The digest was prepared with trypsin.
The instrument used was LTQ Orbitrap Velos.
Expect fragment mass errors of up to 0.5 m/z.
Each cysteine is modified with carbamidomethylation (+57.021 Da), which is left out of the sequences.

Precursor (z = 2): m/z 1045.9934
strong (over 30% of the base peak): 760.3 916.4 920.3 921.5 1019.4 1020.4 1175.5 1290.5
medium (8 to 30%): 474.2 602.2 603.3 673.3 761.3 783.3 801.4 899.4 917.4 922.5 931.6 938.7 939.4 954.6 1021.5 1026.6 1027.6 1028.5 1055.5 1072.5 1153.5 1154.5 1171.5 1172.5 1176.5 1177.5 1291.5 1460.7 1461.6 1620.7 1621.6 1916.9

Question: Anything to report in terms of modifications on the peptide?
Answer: Modifications to report: none.

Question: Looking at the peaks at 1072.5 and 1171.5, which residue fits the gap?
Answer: The residue matching the gap of 99.0 is valine (V), residue mass 99.1.

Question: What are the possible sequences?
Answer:
1. LTQQCGLDGVVCSAQEAVR, 99%

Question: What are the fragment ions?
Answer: 474.2 y4, 602.2 y5, 673.3 y6, 760.3 y7, 761.3 y7 isotope, 783.3 b7-H2O, 801.4 b7, 899.4 b8-NH3, 916.4 b8, 917.4 b8 isotope, 920.3 y8, 921.5 y8 isotope, 1019.4 y9, 1020.4 y9 isotope, 1055.5 b10-NH3, 1072.5 b10, 1153.5 b11-H2O, 1171.5 b11, 1172.5 b11 isotope, 1175.5 y11, 1176.5 y11 isotope, 1290.5 y12, 1291.5 y12 isotope, 1460.7 y14, 1461.6 y14 isotope, 1620.7 y15, 1621.6 y15 isotope, 1916.9 b18

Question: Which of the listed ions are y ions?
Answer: y4, y5, y6, y7, y8, y9, y11, y12, y14 and y15.

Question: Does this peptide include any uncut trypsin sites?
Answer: No, none.

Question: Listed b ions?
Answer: b7, b8, b10, b11 and b18.